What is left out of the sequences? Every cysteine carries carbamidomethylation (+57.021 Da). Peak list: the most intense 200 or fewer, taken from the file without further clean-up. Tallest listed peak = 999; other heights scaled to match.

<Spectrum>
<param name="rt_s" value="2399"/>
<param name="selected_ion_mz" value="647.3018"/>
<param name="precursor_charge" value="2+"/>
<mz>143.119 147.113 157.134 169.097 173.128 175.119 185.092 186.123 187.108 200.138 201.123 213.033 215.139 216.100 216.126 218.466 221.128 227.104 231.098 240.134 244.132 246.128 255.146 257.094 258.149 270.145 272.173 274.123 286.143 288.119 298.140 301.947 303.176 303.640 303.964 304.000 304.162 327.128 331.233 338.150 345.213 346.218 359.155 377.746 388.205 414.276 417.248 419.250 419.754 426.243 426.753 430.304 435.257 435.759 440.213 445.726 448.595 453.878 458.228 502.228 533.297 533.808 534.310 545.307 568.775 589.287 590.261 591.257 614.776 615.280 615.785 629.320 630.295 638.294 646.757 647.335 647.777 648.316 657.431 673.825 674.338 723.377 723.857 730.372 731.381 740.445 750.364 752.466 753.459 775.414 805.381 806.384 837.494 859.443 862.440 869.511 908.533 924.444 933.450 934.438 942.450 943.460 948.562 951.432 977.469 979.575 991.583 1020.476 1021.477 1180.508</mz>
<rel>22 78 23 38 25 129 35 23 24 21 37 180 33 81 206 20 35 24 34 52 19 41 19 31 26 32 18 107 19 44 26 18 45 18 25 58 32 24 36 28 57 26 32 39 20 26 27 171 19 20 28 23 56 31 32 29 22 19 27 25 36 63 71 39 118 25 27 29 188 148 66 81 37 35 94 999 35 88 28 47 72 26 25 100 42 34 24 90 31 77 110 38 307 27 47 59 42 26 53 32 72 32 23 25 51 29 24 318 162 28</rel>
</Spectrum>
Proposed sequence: LCSQMEQLER
Confidence: 0.99
Elemental formula: C51H88N16O19S2
Cleavages seen: 9 of 9
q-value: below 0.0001
Protein: GRIP1 associated protein 1 (GRIPAP1, A0A3Q1N3E6)
Taxon: Bos taurus
Neutral mass: 1292.589 Da
Residues the ladder does not order: none
Peaks accounted for:
175.119: y1 +R
304.162: y2 +E
417.248: y3 +L
545.307: y4 +Q
674.338: y5 +E
805.381: y6 +M
933.450: y7 +Q
1020.476: y8 +S
1180.508: y9 +C
274.123: b2 +LC
458.228: y7-H2O^2
502.228: y8-NH3^2
246.128: a2
638.294: parent-H2O^2
806.384: y6 M+1
1021.477: y8 M+1

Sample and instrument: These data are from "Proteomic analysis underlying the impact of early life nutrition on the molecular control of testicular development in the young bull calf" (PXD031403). The sample under study is from Bos taurus. Testis tissue homogenized, digested with PreOmics iST kit; label-free DDA on Q Exactive HF-X with M-Class UPLC, C18 column, 85 min gradient. Enzyme used for proteolysis: trypsin. Fragmentation technique: HCD.